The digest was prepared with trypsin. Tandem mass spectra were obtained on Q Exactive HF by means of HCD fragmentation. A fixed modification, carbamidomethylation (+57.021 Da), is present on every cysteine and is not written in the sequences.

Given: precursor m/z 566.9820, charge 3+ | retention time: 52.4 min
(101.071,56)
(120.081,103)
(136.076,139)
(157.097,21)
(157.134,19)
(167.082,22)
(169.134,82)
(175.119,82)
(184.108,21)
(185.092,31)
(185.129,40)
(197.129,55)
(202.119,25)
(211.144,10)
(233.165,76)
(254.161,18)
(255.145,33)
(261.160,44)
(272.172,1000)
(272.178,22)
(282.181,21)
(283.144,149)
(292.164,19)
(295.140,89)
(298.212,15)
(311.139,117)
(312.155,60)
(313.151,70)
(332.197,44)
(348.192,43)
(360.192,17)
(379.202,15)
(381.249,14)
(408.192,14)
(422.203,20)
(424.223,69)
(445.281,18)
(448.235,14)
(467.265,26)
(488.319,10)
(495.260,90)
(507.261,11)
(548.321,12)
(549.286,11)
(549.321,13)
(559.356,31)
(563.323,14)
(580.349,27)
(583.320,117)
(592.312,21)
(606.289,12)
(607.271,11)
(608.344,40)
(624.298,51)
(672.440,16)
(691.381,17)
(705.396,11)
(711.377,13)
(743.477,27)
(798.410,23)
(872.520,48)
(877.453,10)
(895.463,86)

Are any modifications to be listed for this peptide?
No, none to report.

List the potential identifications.
1. YFIALPVPSQPVDPR (confidence 99%)

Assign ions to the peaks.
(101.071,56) [imm(Q)]
(120.081,103) [imm(F)]
(136.076,139) [imm(Y)]
(157.097,21) [PS-CO internal]
(157.134,19) [IA-CO internal]
(167.082,22) [PS-H2O internal]
(169.134,82) [PV-CO internal]
(175.119,82) [y1]
(184.108,21) [none]
(185.092,31) [PS internal]
(185.129,40) [IA internal]
(197.129,55) [PV internal]
(202.119,25) [none]
(211.144,10) [LP internal]
(233.165,76) [none]
(254.161,18) [y2-H2O]
(255.145,33) [y2-NH3]
(261.160,44) [none]
(272.172,1000) [y2]
(272.178,22) [none]
(282.181,21) [ALP internal]
(283.144,149) [a2]
(292.164,19) [y5++]
(295.140,89) [PSQ-H2O internal]
(298.212,15) [IAL internal]
(311.139,117) [b2]
(312.155,60) [PVD internal]
(313.151,70) [PSQ internal]
(332.197,44) [FIA internal]
(348.192,43) [none]
(360.192,17) [none]
(379.202,15) [none]
(381.249,14) [ALPV internal]
(408.192,14) [none]
(422.203,20) [none]
(424.223,69) [b3]
(445.281,18) [FIAL internal]
(448.235,14) [y8++]
(467.265,26) [a4]
(488.319,10) [none]
(495.260,90) [b4]
(507.261,11) [none]
(548.321,12) [none]
(549.286,11) [none]
(549.321,13) [none]
(559.356,31) [none]
(563.323,14) [none]
(580.349,27) [a5]
(583.320,117) [y5]
(592.312,21) [none]
(606.289,12) [none]
(607.271,11) [none]
(608.344,40) [b5]
(624.298,51) [PSQPVD internal]
(672.440,16) [none]
(691.381,17) [none]
(705.396,11) [b6]
(711.377,13) [y6]
(743.477,27) [none]
(798.410,23) [y7]
(872.520,48) [none]
(877.453,10) [y8-H2O]
(895.463,86) [y8]
Probably mixed in: FLEAIALISR (2+), giving 261.160: b2 | 488.319: y4 | 559.356: y5 | 672.440: y6 | 743.477: y7 | 872.520: y8